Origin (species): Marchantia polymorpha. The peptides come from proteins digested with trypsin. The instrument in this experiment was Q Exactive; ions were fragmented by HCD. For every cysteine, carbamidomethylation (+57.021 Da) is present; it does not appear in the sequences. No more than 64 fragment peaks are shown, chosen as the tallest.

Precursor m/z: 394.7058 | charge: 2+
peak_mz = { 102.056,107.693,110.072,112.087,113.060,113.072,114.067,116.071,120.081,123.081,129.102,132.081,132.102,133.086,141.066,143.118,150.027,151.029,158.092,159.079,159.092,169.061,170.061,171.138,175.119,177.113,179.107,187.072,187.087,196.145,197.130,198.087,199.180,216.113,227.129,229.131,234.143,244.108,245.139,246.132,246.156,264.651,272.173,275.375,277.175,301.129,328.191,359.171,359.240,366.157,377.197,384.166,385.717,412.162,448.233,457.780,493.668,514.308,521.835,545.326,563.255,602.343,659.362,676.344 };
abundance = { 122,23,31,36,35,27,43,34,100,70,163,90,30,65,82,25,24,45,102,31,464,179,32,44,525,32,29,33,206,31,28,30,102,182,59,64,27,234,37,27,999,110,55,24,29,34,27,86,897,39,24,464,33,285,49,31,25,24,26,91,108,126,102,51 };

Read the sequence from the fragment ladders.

Precursor: m/z 394.7058; charge: 2+; neutral mass: 787.397 Da.

y ions in order from the C-terminus, measured from water plus a proton (19.018):
y1 175.119: +156.101 = R
y2 246.156: +71.037 = A
y3 359.240: +113.084 = L/I
y4 545.326: +186.086 = W
y5 602.343: +57.017 = G
y6 659.362: +57.019 = G
Remainder from the last y ion to MH+: 129.04 = E

The spectrum is assigned to EGGWIAR, calculated mass 787.398 Da. Note that the steps do not separate L from I.

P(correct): 0.99
What each peak is: {"y2": 246.16, "y3": 359.24, "y1": 175.12, "imm(W)": 159.09, "b4-H2O": 412.16, "int. GW": 244.11, "int. GW-CO": 216.11, "b2-H2O": 169.06, "y5": 602.34, "a1": 102.06, "y4-NH3 2+": 264.65, "y1-NH3": 158.09, "y6": 659.36, "y4": 545.33, "y2-NH3": 229.13, "imm(R-NH3)": 112.09, "int. GGW": 301.13, "b2": 187.07, "a2": 159.08}